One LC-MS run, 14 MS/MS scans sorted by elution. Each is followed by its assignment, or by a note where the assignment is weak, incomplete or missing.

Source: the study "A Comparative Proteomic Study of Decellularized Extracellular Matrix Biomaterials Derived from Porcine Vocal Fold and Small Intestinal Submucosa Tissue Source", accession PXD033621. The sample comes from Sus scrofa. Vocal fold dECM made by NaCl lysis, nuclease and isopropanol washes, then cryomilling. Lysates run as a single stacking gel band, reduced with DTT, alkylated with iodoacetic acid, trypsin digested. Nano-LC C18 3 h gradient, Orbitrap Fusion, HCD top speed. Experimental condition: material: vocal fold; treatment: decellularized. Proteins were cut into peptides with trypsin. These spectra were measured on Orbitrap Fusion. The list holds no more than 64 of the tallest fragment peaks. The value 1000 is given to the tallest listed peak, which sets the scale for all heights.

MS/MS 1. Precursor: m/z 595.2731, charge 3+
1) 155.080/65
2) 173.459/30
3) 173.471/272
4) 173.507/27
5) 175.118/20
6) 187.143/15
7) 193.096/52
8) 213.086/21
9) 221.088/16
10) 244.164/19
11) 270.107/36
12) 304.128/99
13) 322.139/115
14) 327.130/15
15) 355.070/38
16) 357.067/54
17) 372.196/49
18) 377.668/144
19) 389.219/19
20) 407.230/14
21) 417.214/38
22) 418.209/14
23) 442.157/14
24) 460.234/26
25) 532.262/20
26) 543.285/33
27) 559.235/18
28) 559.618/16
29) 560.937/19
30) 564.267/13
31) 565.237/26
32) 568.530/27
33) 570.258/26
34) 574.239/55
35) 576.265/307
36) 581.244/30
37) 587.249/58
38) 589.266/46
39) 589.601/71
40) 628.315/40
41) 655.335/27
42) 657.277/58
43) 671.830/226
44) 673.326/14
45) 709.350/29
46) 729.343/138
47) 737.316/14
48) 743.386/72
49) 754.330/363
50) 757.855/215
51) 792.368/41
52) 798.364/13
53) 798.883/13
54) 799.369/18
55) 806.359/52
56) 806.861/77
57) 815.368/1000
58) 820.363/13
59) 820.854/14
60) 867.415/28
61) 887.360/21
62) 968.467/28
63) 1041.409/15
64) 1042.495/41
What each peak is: none made
Peptide: unknown
A peptide near this m/z would explain some peaks: GYTLPPHC(cm)SR [z=2] - y1 175.118; b3 322.139; y5 657.277; y6 754.330; y7 867.415; y8 968.467

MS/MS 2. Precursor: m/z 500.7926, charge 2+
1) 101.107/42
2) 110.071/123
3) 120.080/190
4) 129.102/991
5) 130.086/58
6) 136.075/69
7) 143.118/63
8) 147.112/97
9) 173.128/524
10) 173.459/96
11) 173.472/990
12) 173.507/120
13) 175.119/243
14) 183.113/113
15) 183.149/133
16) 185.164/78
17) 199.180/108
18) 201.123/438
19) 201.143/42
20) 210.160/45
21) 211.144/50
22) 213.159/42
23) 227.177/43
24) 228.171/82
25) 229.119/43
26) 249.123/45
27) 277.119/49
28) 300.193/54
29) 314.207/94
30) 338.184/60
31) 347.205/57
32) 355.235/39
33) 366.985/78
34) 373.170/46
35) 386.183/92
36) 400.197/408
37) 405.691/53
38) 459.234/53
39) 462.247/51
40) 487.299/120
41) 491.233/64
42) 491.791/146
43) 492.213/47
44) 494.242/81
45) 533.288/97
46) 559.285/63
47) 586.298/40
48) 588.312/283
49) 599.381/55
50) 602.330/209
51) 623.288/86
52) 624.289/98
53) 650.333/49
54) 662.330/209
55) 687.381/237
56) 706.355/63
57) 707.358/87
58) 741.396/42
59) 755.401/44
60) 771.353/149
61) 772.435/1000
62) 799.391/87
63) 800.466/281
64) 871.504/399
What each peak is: y1 +R 175.119; y5 588.312; y6 +V 687.381; y7 +I 800.466; b2 +TV 201.123; b3 +I 314.207; b2-H2O 183.113; a2 173.128; precursor-H2O++ 491.791
Peptide: TVIVTPSQR (0.60)

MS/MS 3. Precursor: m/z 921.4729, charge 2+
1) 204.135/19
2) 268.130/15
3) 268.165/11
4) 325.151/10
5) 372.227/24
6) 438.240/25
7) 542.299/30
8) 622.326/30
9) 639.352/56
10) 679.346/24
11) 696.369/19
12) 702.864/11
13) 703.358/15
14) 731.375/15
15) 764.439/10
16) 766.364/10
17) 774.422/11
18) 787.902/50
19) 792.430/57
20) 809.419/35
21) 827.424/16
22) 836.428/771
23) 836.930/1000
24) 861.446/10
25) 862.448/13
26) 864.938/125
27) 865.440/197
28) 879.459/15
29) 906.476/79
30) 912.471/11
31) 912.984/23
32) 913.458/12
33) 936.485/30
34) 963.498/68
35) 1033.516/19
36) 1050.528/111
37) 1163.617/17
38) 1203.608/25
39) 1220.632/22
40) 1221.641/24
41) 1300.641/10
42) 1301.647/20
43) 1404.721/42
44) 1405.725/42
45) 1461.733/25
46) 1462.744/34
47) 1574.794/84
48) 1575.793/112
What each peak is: y7 936.485; y8 +N 1050.528; y9 +L 1163.617; b6 679.346; b7 +L 792.430; b8 +N 906.476; y8-NH3 1033.516; b7-H2O 774.422; precursor-H2O++ 912.471; precursor-NH3++ 912.984
Peptide: FTQKSSLNVHMRTHR (0.40); alternatively VFIDGFSITENTQKSR (0.05)

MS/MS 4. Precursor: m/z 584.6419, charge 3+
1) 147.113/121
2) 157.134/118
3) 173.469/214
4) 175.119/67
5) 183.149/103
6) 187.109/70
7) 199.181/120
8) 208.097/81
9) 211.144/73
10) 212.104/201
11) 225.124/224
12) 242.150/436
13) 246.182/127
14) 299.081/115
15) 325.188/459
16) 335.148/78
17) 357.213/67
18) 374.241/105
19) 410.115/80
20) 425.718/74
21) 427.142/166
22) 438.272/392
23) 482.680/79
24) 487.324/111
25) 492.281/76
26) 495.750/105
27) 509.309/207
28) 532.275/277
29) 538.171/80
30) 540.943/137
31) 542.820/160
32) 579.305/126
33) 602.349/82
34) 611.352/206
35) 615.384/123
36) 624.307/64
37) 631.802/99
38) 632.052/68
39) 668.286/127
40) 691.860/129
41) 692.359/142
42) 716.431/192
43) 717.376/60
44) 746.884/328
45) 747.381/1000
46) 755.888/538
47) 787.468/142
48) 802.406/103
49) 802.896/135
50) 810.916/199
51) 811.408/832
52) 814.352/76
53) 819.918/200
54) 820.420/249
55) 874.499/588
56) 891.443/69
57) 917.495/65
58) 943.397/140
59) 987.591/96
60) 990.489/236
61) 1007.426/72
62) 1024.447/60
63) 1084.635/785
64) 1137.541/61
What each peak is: y1 +K 147.113; y2 +V 246.182; y3 +Q 374.241; y4 +I 487.324; y5 +Q 615.384; y6 +T 716.431; y7 +A 787.468; y8 +S 874.499; y9 +L 987.591; y10 +P 1084.635; y10++ 542.820; y11++ +H 611.352; y12++ +C(cm) 691.860; y13++ +Q 755.888; y14++ +Q 819.918; b2 +LQ 242.150; b5 +QC(cm)H 668.286; b10 1137.541; y3-NH3 357.213; y11-H2O++ 602.349; y13-H2O++ 746.884; y13-NH3++ 747.381; y14-H2O++ 810.916; y14-NH3++ 811.408; b2-NH3 225.124; PL-CO internal 183.149; PL internal 211.144; C(cm)H internal 299.081; QC(cm)H internal 427.142; y12++ 13C 692.359; y14++ 13C 820.420
Peptide: LQQC(cm)HPLSATQIQVK (0.99)

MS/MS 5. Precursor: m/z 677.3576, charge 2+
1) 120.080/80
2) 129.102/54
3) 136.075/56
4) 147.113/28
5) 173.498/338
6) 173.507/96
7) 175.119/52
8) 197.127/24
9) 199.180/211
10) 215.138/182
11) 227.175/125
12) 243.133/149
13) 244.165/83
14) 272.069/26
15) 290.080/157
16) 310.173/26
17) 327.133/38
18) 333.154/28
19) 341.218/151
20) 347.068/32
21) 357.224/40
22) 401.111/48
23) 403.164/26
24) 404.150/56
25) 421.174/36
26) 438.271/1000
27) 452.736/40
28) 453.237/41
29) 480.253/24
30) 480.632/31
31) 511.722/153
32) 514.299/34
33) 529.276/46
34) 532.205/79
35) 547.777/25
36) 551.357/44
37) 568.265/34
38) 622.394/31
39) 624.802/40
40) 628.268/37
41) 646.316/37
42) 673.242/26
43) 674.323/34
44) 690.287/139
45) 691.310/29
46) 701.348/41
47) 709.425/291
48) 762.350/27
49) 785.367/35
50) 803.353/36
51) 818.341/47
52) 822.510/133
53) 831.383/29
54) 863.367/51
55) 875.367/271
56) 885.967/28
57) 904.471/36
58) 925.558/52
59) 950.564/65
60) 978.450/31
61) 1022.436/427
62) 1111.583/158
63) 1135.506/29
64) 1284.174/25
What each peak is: y1 +K 147.113; y2 +P 244.165; y3 +P 341.218; y4 +P 438.271; y5 +I 551.357; y6 +A 622.394; y7 +S 709.425; y8 +I 822.510; y9 +Q 950.564; y10 +C(cm) 1111.583; b2 +LE 243.133; b3 +C(cm) 404.150; b4 +Q 532.205; b7 +ISA 803.353; y1-H2O 129.102; y10-NH3++ 547.777; b5-NH3 628.268; a2 215.138; C(cm)Q internal 290.080; C(cm)QI internal 403.164
Peptide: LEC(cm)QISAIPPPK (0.99)

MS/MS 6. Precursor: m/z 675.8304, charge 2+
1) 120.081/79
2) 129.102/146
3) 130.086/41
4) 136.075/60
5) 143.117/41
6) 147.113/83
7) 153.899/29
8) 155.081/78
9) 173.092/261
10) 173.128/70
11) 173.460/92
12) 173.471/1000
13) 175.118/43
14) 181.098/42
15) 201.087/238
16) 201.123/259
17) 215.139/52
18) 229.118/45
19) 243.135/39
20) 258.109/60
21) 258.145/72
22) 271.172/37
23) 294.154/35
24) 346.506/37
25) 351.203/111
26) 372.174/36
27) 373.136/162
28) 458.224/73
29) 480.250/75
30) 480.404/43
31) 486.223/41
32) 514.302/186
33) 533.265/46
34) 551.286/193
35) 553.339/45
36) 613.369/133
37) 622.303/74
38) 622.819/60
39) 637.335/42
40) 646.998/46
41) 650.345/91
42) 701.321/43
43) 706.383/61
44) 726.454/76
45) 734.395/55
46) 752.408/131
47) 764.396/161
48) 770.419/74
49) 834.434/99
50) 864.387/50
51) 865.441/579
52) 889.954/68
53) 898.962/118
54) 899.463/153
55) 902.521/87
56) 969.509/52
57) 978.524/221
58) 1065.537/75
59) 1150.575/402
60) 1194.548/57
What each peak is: y1 +K 147.113; y3 +GF 351.203; y4 +E 480.250; y5 +A 551.286; y6 +V 650.345; y7 +N 764.396; y8 +T 865.441; y9 +I 978.524; y11 +GD 1150.575; b2 +AE 201.087; b3 +G 258.109; b4 +D 373.136; b5 +I 486.223; y1-H2O 129.102; y1-NH3 130.086; a2 173.092; a5 458.224; DI-CO internal 201.123; IT internal 215.139; DI internal 229.118; Imm-F 120.081
Peptide: AEGDITNVAEGFK (0.99)

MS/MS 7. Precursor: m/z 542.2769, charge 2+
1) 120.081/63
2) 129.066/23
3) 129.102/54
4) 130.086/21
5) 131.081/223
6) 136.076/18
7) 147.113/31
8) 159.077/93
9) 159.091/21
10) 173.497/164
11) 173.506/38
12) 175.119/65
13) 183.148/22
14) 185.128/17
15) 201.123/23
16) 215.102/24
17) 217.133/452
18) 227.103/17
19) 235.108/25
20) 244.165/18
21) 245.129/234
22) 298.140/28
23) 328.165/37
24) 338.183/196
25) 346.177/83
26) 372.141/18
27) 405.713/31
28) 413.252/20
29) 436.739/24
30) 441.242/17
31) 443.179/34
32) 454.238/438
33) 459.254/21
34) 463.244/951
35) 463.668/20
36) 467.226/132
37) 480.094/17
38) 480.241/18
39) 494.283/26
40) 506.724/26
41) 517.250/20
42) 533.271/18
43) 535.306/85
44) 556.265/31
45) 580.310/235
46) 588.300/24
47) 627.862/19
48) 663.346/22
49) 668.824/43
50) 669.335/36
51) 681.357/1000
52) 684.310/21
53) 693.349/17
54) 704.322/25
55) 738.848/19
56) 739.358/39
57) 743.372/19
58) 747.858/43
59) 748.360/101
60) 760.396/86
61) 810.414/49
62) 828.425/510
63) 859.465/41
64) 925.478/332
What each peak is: y1 +R 175.119; y2 +Y 338.183; y3 +E 467.226; y4 +L 580.310; y5 +T 681.357; y6 +F 828.425; y7 +P 925.478; y7++ 463.244; b2 +SA 159.077; y5-H2O 663.346; y6-H2O 810.414; y6-H2O++ 405.713; y7-H2O++ 454.238; a2 131.081; precursor-H2O++ 533.271; PF-CO internal 217.133; PF internal 245.129; PFT-H2O internal 328.165; PFT internal 346.177; PFTLE internal 588.300; Imm-F 120.081; Imm-Y 136.076
Peptide: SAPFTLEYR (0.99)

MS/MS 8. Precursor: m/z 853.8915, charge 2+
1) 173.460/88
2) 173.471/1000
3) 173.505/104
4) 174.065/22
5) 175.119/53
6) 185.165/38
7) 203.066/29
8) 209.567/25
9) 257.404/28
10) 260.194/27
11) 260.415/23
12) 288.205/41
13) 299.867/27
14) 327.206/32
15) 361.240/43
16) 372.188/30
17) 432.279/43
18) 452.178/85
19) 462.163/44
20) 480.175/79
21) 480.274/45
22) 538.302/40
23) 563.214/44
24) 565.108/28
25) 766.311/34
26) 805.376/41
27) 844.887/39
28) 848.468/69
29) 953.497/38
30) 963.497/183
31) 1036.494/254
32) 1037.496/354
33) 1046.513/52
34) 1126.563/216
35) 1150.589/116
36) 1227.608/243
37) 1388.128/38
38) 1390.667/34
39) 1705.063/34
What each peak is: y2 +IK 260.194; y3 +T 361.240; y4 +A 432.279; y8 848.468; y9 +D 963.497; y10 +Y 1126.563; y11 +T 1227.608; y12 +Y 1390.667; b2 +SD 203.066; b5 +GGY 480.175; b5-H2O 462.163; b6-H2O 563.214; a5 452.178; precursor-H2O++ 844.887
Peptide: SDGGYTYDTSDLATIK (0.99)

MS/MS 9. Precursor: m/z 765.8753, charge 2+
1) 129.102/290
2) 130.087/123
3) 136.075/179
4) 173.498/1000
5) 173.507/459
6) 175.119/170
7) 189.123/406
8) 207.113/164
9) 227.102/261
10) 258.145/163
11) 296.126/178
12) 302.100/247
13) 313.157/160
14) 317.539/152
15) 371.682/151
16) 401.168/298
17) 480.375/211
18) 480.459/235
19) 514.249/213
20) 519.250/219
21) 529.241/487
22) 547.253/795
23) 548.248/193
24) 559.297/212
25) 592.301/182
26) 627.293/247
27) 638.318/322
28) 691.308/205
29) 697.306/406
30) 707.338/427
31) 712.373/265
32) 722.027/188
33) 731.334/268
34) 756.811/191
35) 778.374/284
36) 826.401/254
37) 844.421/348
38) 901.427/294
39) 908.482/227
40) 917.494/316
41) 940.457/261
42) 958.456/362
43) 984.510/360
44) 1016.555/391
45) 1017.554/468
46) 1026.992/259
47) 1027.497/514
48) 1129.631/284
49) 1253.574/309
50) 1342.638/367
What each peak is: y2 +VA 189.123; y11 984.510; b6 547.253; b8 +PS 731.334; b9 +L 844.421; b10 +G 901.427; b11 +G 958.456; b15 1342.638; b6-H2O 529.241; b9-H2O 826.401; b11-H2O 940.457; b14-H2O 1253.574; a2 207.113; SLG internal 258.145; Imm-Y 136.075
Peptide: YASGPAPSLGGPESAVA (0.90)

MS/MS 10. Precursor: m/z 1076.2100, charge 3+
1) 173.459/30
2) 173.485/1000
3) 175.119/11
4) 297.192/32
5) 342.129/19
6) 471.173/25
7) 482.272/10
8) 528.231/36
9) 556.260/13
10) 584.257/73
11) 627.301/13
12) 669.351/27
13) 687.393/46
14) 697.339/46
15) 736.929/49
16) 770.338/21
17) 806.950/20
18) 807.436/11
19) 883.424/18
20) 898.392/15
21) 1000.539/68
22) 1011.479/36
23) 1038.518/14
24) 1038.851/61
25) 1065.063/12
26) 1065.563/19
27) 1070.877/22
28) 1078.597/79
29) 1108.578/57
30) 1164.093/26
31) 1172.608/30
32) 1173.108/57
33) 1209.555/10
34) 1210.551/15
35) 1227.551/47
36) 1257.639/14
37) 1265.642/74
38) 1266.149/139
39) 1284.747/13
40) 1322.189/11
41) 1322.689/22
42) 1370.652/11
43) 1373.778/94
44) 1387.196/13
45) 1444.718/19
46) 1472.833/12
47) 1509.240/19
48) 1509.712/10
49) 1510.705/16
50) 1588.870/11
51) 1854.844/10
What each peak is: y1 +R 175.119; y12 1373.778; y12++ 687.393; y13++ +V 736.929; y18++ 1000.539; y19++ +E 1065.063; y20++ +S 1108.578; y21++ +Q 1172.608; y22++ +W 1265.642; y23++ +I 1322.189; y27+++ 1038.518; b5 584.257; b6 +I 697.339; b7 +W 883.424; b8 +Q 1011.479; b10 +SE 1227.551; y21-NH3++ 1164.093; a5 556.260; a6 669.351; PAK internal 297.192; PED internal 342.129; PEDE internal 471.173; PESVD internal 528.231; PESVDV internal 627.301; PEDEIW internal 770.338; y19++ 13C 1065.563; y21++ 13C 1173.108; y22++ 13C 1266.149; y23++ 13C 1322.689
Peptide: IPEDEIWQSEPESVDVPAKPITTTFLER (0.90)

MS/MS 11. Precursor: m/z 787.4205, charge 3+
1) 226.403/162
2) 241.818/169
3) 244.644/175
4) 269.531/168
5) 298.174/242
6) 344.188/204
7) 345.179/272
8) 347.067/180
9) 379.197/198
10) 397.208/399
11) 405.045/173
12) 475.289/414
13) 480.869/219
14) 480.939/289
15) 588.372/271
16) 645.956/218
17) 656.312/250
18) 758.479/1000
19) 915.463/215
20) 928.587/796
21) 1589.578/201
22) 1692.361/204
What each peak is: y4 475.289; y5 +L 588.372; y7 +GL 758.479; y9 +GL 928.587; y3-NH3 345.179; b4-H2O 397.208
Peptide: ELTAVSNNAGVDNFGLGLLLQSK (0.60)

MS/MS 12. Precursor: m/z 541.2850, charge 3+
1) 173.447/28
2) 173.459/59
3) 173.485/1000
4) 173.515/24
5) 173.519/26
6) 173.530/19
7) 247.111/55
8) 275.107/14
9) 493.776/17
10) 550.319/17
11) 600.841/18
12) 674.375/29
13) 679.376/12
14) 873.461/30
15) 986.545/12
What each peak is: y5 679.376; y7 +GH 873.461; y8 +L 986.545; y8++ 493.776; y9++ +L 550.319; y10++ +T 600.841; y11++ +F 674.375; b2 +C(cm)L 275.107; a2 247.111
Peptide: C(cm)LFTLLGHLDYIR (0.90)

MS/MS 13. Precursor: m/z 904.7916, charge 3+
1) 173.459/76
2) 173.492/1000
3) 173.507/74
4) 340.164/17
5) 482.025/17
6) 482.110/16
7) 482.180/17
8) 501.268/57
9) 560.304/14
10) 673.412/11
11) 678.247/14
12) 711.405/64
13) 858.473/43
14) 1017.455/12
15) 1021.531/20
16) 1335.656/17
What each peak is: none made
Peptide: no reliable match

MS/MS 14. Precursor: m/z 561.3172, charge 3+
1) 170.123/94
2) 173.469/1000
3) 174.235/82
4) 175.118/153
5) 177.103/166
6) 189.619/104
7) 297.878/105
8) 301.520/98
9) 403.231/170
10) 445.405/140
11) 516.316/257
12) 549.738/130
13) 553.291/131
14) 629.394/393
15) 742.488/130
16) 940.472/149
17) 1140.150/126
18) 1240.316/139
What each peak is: y1 +R 175.118; y3 +LD 403.231; y4 +L 516.316; y5 +L 629.394; y6 +L 742.488; b9 940.472
Peptide: LGDDLEPSLLLLLDR (0.90)